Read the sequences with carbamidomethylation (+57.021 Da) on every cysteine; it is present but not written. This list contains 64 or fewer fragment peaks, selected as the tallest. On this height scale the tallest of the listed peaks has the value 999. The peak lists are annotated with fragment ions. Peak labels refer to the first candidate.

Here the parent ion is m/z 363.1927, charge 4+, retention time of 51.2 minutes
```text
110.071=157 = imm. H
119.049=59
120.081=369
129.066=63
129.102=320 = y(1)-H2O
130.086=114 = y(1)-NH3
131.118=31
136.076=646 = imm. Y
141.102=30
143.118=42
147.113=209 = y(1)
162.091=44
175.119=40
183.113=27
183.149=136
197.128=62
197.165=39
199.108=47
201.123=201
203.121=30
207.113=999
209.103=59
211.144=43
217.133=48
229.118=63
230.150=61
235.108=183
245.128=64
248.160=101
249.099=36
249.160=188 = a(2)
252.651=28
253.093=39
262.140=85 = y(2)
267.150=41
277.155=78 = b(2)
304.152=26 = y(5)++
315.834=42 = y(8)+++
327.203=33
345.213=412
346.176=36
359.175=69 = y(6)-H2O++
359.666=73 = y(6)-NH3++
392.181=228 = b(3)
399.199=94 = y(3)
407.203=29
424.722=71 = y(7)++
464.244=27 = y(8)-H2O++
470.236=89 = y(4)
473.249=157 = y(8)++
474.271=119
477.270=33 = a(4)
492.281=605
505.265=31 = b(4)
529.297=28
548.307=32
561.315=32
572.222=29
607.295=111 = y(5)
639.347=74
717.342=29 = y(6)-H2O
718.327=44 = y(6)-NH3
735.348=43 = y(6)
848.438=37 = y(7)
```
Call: YLDLPLQHAHDK (very strong, 99%)
Observed mass: 1448.742 Da

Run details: Proteolysis: trypsin. Spectra from Orbitrap Exploris 480, fragmentation method HCD.